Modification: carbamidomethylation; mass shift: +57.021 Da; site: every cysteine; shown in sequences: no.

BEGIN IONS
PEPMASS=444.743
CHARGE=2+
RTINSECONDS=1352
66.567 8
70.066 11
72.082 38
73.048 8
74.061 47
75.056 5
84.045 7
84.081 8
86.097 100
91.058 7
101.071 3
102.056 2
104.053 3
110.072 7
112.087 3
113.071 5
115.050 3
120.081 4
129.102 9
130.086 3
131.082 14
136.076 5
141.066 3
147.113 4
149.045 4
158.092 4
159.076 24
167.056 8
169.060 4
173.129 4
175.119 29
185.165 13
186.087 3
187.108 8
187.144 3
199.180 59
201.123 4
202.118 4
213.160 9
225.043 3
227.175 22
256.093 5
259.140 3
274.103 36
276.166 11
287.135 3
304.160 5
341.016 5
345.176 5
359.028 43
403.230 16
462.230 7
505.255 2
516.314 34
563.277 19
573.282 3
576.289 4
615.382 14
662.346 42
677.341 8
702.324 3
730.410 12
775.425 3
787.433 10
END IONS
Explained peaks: 72.082: imm V, 74.061: a1, 84.045: imm E-H2O, 86.097: imm L/I, 102.056: imm E, 112.087: imm R-NH3, 131.082: a2, 141.066: b2-H2O, 158.092: y1-NH3, 159.076: b2, 175.119: y1, 185.165: internal-VL-CO, 213.160: internal-VL, 256.093: b3-H2O, 274.103: b3, 287.135: y2-NH3, 304.160: y2, 403.230: y3, 516.314: y4, 615.382: y5, 730.410: y6, 787.433: y7
Hits:
1. TGDVLVER	99%
Modifications: none
Molecular formula: C37H65N11O14
Theoretical neutral mass: 887.4712 Da
Cleavages seen: 7 of 7
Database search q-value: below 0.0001
Taxon: Myxococcus xanthus
Stretches of unproven order: none

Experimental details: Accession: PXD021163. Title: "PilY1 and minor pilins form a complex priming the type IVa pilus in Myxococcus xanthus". This sample is of Myxococcus xanthus DK 1622 origin. Sample details: strain: DK1622 derivative. Digestion enzyme: trypsin. Tandem mass spectra were obtained on Q Exactive.